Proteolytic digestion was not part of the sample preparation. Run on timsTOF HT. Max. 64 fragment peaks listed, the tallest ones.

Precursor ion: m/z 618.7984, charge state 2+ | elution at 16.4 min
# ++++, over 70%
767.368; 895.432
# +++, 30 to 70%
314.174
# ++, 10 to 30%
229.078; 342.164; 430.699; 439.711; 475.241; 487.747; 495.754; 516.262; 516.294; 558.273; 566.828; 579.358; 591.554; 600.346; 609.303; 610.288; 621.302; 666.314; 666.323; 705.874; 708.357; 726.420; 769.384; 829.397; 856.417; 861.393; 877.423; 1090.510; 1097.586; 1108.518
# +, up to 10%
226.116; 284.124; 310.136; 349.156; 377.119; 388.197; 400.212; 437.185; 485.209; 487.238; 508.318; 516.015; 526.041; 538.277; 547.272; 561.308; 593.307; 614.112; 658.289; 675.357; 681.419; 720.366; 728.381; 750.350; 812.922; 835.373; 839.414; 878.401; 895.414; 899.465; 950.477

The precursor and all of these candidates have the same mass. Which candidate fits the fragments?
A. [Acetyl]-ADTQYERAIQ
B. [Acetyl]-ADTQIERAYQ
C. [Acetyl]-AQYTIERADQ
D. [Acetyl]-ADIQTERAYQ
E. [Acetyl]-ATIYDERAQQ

The peptide is [Acetyl]-ADIQTERAYQ (D).

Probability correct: 0.99
Fragment annotation: b2 229.08; y2 310.14; a3 314.17; b3 342.16; y7-NH3++ 439.71; y8-H2O++ 495.75; precursor-NH3++ 610.29; y5 666.32; y6-NH3 750.35; y6 767.37; b7 856.42; y7-H2O 877.42; y7-NH3 878.40; y7 895.43; b9 1090.51